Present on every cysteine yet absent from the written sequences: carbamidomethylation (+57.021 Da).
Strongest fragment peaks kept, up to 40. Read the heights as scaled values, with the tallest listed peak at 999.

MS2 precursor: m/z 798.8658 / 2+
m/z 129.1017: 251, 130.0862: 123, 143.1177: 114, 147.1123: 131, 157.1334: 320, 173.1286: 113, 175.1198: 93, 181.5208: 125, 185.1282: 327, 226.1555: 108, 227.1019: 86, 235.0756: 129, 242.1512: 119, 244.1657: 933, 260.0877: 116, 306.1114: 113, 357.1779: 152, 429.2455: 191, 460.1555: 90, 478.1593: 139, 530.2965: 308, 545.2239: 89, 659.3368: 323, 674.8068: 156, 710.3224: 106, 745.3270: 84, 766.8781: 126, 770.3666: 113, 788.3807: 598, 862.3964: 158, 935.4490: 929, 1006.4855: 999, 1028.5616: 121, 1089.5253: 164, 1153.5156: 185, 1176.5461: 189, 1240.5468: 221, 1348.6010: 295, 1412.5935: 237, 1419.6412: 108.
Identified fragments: y9 at 1006.4855; y2 at 244.1657; y8 at 935.4490; y7 at 788.3807; b2 at 185.1282; y6 at 659.3368; a2 at 157.1334; y5 at 530.2965; y13-CH4SO at 1348.6010; y1-H2O at 129.1017; y13 at 1412.5935; y11 at 1240.5468; y4 at 429.2455; y11-CH4SO at 1176.5461; y10 at 1153.5156; y10-CH4SO at 1089.5253; b4 at 357.1779; y1 at 147.1123; internal SM[Oxidation] at 235.0756; y1-NH3 at 130.0862; b3 at 242.1512; internal GDS at 260.0877; y7-H2O at 770.3666; internal SM[Oxidation]A at 306.1114; y14-CH4SO at 1419.6412; y2-H2O at 226.1555
Candidates:
#1 IAGDSM[Oxidation]AFEETGQPK - 0.99
Elemental formula: C67H105N17O26S; Precursor mass error: +2.1 ppm; Bond coverage: 12 of 14; Source protein: Transcription factor s-ii (Tfiis), central domain-containing protein (TGME49_224660, S8GEU8); Measured neutral mass: 1595.717 Da; Order not fixed by the main ion series: I1-A2, G12-Q13

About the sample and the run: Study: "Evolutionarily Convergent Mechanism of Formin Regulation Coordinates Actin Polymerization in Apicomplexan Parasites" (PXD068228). The sample was obtained from Toxoplasma gondii ME49. Recorded for this sample: strain: ME49; extract: in-gel tryptic digest. The enzyme used for digestion was trypsin. Tandem mass spectra were obtained on Orbitrap Eclipse.